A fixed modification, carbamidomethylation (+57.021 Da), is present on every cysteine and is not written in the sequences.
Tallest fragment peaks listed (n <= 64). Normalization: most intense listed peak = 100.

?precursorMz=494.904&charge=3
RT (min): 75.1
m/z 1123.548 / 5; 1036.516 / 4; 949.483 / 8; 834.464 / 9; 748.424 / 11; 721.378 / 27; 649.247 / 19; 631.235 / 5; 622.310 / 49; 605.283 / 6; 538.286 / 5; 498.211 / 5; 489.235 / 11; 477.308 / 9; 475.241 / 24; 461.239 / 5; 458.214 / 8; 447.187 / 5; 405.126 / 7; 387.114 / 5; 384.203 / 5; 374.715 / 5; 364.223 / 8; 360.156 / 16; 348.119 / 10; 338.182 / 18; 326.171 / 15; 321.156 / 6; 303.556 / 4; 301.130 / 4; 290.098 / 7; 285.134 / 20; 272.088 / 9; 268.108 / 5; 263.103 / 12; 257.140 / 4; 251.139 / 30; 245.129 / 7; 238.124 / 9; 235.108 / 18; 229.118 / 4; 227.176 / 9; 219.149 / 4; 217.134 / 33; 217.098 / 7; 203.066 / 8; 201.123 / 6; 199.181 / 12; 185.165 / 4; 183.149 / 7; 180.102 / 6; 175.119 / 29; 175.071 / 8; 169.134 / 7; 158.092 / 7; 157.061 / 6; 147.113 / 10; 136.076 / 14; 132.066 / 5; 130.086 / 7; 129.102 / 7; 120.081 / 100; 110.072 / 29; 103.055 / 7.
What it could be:
1) PFDSSDIVFHYR (prob. 99%)
Mods: none
Calculated mass: 1481.6939 Da
Explained intensity: 73%
Cleavages seen: 10 of 11
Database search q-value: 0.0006
Stretches of unproven order: P1-F2
Fragment matches: imm H (110.072) | imm F (120.081) | imm Y (136.076) | int(SS-H2O) (157.061) | y1-NH3 (158.092) | int(SS) (175.071) | y1 (175.119) | int(DI-CO) (201.123) | int(DS) (203.066) | a2 (217.134) | int(DI) (229.118) | int(FD-CO) (235.108) | y3²⁺ (238.124) | b2 (245.129) | int(FH-CO) (257.140) | int(FD) (263.103) | int(DSS-H2O) (272.088) | int(FH) (285.134) | int(DSS) (290.098) | int(HY) (301.130) | y2-NH3 (321.156) | y2 (338.182) | b3 (360.156) | int(VFH) (384.203) | int(DSSD) (405.126) | b4 (447.187) | y3-NH3 (458.214) | y3 (475.241) | parent-NH3³⁺ (489.235) | y4-NH3 (605.283) | y4 (622.310) | b6-H2O (631.235) | b6 (649.247) | y5 (721.378) | y6 (834.464) | y7 (949.483) | y8 (1036.516) | y9 (1123.548)

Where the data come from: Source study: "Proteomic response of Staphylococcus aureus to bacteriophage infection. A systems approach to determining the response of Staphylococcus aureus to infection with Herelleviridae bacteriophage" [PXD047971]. Taxon: Staphylococcus aureus. The sample: strain: SA191REV (sequence type 239); material: cells; medium: LB. The peptides come from proteins digested with trypsin. MS used: Q Exactive HF.